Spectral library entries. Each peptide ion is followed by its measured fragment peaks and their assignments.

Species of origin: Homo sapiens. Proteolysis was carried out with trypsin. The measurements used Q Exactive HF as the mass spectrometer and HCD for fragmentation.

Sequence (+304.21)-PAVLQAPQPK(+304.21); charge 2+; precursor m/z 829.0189
peak(226.12, 4) int(PQ)
peak(230.17, 11)
peak(232.18, 4)
peak(233.18, 10)
peak(305.21, 17) tag ion
peak(388.24, 3)
peak(388.29, 4)
peak(445.31, 7) a2
peak(451.32, 10) y1
peak(473.30, 33) b2
peak(544.38, 13) a3
peak(547.37, 3)
peak(548.37, 100) y2
peak(572.37, 46) b3
peak(613.35, 3)
peak(657.46, 3) a4
peak(658.42, 2) y3-18
peak(659.40, 5) y3-17
peak(676.43, 2) y3
peak(685.46, 29) b4
peak(702.48, 5)
peak(738.45, 4)
peak(773.49, 48) y4
peak(785.52, 4) a5
peak(813.52, 35) b5
peak(820.51, 2) prec-17(2+)
peak(844.52, 17) y5
peak(853.49, 2)
peak(884.55, 30) b6
peak(954.56, 2)
peak(955.56, 5) y6-17
peak(972.58, 4) y6
peak(1085.67, 6) y7
peak(1109.67, 6) b8
peak(1352.83, 2)
peak(1495.89, 4)
peak(1496.89, 11)
peak(1500.90, 4)
peak(1501.91, 7)
peak(1503.88, 2)
Reliability: confident

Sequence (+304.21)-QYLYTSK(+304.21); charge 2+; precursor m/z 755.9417
peak(110.07, 4)
peak(173.15, 9)
peak(215.22, 5)
peak(230.17, 49)
peak(233.18, 18)
peak(248.19, 6)
peak(277.15, 4) int(YL)
peak(305.21, 31) tag ion
peak(322.24, 6)
peak(388.29, 7)
peak(405.28, 22) a1
peak(433.27, 84) b1
peak(451.32, 31) y1
peak(538.35, 42) y2
peak(568.34, 19) a2
peak(596.34, 63) b2
peak(639.40, 47) y3
peak(647.35, 4)
peak(648.35, 4)
peak(681.43, 15) a3
peak(709.42, 70) b3
peak(734.47, 4)
peak(802.46, 49) y4
peak(844.49, 11) a4
peak(872.49, 42) b4
peak(915.55, 23) y5
peak(924.49, 5)
peak(929.51, 4)
peak(955.52, 5) b5-18
peak(973.53, 16) b5
peak(1042.55, 4) b6-18
peak(1060.57, 7) b6
peak(1078.61, 26) y6
peak(1206.67, 8)
peak(1281.72, 9)
peak(1338.74, 13)
peak(1349.74, 20)
peak(1350.74, 32)
peak(1355.76, 50)
peak(1356.76, 100)
Reliability: confident

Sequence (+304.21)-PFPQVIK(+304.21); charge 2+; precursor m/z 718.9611
peak(101.07, 7) imm. Q
peak(110.07, 20)
peak(120.08, 26) imm. F
peak(136.08, 8)
peak(179.17, 6)
peak(212.84, 6)
peak(212.85, 8)
peak(226.12, 20) int(PQ)
peak(230.17, 35)
peak(232.18, 11)
peak(233.18, 24)
peak(305.21, 65) tag ion
peak(323.23, 9)
peak(325.19, 22) int(PQV)
peak(374.27, 7) a1
peak(388.29, 8)
peak(418.30, 15)
peak(438.27, 9) int(PQVI)
peak(451.32, 79) y1
peak(521.34, 68) a2
peak(549.34, 100) b2
peak(564.41, 51) y2
peak(565.37, 7)
peak(663.47, 26) y3
peak(728.45, 12)
peak(746.45, 10) a4
peak(774.45, 33) b4
peak(791.54, 6) y4
peak(845.52, 12) a5
peak(873.52, 36) b5
peak(888.59, 100) y5
peak(986.60, 23) b6
peak(1035.66, 9) y6
peak(1132.71, 12)
peak(1207.75, 8)
peak(1275.78, 20)
peak(1276.78, 50)
peak(1279.79, 21)
peak(1280.79, 25)
peak(1281.79, 35)
Reliability: confident

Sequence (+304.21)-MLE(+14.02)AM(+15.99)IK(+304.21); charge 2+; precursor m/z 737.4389
peak(179.17, 10)
peak(230.17, 40)
peak(232.18, 18)
peak(233.18, 44)
peak(305.21, 58) tag ion
peak(388.29, 12)
peak(390.30, 12)
peak(408.26, 29) a1
peak(418.30, 24)
peak(436.26, 91) b1
peak(450.32, 6)
peak(451.32, 100) y1
peak(475.32, 7)
peak(521.35, 13) a2
peak(549.34, 60) b2
peak(564.41, 45) y2
peak(574.39, 8)
peak(663.38, 8)
peak(664.40, 7) a3
peak(692.40, 45) b3
peak(695.45, 22)
peak(751.44, 6)
peak(761.41, 10)
peak(764.43, 7)
peak(779.43, 46)
peak(782.48, 34) y4
peak(882.48, 13) a5
peak(883.50, 7)
peak(892.46, 17) b5-18
peak(910.47, 46) b5
peak(925.54, 21) y5
peak(1023.55, 27) b6
peak(1038.62, 19) y6
peak(1057.61, 6)
peak(1169.66, 11)
peak(1295.73, 8)
peak(1312.74, 31)
peak(1313.74, 72)
peak(1317.75, 24)
peak(1318.75, 45)
Reliability: probable